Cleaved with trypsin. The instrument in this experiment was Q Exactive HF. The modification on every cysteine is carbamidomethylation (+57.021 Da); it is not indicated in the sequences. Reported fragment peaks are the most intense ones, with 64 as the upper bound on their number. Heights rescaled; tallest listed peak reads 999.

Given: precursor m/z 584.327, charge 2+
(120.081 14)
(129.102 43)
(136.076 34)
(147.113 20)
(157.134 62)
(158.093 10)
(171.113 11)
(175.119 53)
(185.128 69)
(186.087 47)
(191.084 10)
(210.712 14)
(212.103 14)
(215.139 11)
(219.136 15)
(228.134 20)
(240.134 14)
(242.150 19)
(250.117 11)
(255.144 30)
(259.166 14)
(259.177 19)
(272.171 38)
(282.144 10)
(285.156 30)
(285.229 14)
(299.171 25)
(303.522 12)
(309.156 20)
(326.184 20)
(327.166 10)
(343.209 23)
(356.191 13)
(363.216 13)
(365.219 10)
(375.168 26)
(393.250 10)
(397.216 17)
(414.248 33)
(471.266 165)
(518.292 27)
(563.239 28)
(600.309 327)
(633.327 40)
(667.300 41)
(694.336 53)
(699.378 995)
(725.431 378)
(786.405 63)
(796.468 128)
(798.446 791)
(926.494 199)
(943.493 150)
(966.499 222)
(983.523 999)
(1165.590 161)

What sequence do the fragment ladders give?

In neutral form, the 2+ precursor at m/z 584.327 has a mass of 1166.639 Da.

y series, read from the C-terminus, starting from water plus a proton (19.018):
y1 175.119: +156.101 = R
y2 272.171: +97.052 = P
y3 343.209: +71.038 = A
y4 471.266: +128.057 = Q
y5 600.309: +129.043 = E
y6 699.378: +99.069 = V
y7 798.446: +99.068 = V
y9 983.523: +185.077 = a gap, perhaps A + N, or G + Q
From: last y ion; to: whole peptide (MH+); difference: 184.12 = a gap, perhaps A + L/I

Beginning at a proton (1.007), read the b ions from the N-terminus:
b2 185.128: +184.121 = a gap, perhaps A + L/I
b3 242.150: +57.022 = G

Joining the ladders at b 242.150 and y 798.446: 128.06 = Q

Result: <gap 184.121>GQVVEQAPR, incomplete where a mass is shown.

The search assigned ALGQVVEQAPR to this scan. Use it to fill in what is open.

The gap of 184.121 is AL, calculated 184.121.
Peptide mass: 1166.641 Da (calculated).

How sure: 99%
What each peak is:
175.119,y(1)
272.171,y(2)
343.209,y(3)
471.266,y(4)
600.309,y(5)
699.378,y(6)
798.446,y(7)
983.523,y(9)
185.128,b(2)
242.150,b(3)
158.093,y(1)-NH3
255.144,y(2)-NH3
326.184,y(3)-NH3
966.499,y(9)-NH3
157.134,a(2)
171.113,int(LG)
186.087,int(GQ)
228.134,int(QV)
285.156,int(GQV)
299.171,int(LGQ)